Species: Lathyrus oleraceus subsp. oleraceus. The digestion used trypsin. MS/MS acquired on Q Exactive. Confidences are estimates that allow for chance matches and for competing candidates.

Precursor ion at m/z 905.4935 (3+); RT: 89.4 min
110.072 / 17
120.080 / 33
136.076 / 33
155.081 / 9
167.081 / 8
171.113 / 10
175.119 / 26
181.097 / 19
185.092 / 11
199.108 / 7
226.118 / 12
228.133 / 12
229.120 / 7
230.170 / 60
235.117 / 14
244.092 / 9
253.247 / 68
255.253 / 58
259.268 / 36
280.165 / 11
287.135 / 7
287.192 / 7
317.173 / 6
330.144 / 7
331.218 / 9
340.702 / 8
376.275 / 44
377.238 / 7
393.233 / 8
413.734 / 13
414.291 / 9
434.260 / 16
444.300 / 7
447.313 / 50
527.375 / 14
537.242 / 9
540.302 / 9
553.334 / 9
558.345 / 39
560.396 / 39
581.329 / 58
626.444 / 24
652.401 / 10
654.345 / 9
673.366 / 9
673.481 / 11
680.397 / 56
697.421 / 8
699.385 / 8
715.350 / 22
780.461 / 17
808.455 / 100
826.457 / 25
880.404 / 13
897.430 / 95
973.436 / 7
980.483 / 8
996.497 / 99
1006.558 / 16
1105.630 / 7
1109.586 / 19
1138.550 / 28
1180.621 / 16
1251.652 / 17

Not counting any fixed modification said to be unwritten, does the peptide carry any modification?
Yes. The peptide carries the following: a TMT 6/10/11-plex tag on the N-terminus.

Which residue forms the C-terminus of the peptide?
Arginine, written R.

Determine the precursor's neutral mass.
From (m/z − 1.00728) × 3 we get 2713.459 Da.

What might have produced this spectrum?
[TMT6plex]-FYNQDVIAAVILGTGTNAAYVER, 90%

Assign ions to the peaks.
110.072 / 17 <?>
120.080 / 33 <imm(F)>
136.076 / 33 <imm(Y)>
155.081 / 9 <?>
167.081 / 8 <?>
171.113 / 10 <?>
175.119 / 26 <y1>
181.097 / 19 <?>
185.092 / 11 <?>
199.108 / 7 <?>
226.118 / 12 <?>
228.133 / 12 <?>
229.120 / 7 <?>
230.170 / 60 <cleaved tag>
235.117 / 14 <?>
244.092 / 9 <?>
253.247 / 68 <?>
255.253 / 58 <?>
259.268 / 36 <?>
280.165 / 11 <?>
287.135 / 7 <y2-NH3>
287.192 / 7 <?>
317.173 / 6 <?>
330.144 / 7 <?>
331.218 / 9 <?>
340.702 / 8 <?>
376.275 / 44 <?>
377.238 / 7 <b1>
393.233 / 8 <?>
413.734 / 13 <?>
414.291 / 9 <?>
434.260 / 16 <?>
444.300 / 7 <?>
447.313 / 50 <?>
527.375 / 14 <?>
537.242 / 9 <?>
540.302 / 9 <b2>
553.334 / 9 <?>
558.345 / 39 <?>
560.396 / 39 <?>
581.329 / 58 <?>
626.444 / 24 <?>
652.401 / 10 <?>
654.345 / 9 <b3>
673.366 / 9 <?>
673.481 / 11 <?>
680.397 / 56 <?>
697.421 / 8 <?>
699.385 / 8 <?>
715.350 / 22 <?>
780.461 / 17 <?>
808.455 / 100 <?>
826.457 / 25 <?>
880.404 / 13 <b5-NH3>
897.430 / 95 <b5>
973.436 / 7 <?>
980.483 / 8 <y9>
996.497 / 99 <b6>
1006.558 / 16 <?>
1105.630 / 7 <?>
1109.586 / 19 <b7>
1138.550 / 28 <y11>
1180.621 / 16 <b8>
1251.652 / 17 <b9>
Likely co-fragmented peptide: [TMT6plex]-GFFVQPTVFSNVQDDMLIAK[TMT6plex], charge 3, m/z 905.49; its peaks: 376.28 [y1]; 434.26 [b2]; 447.31 [y2]; 560.40 [y3]; 581.33 [b3]; 673.48 [y4]; 680.40 [b4]; 808.46 [b5]; 1006.56 [b7]; 1105.63 [b8]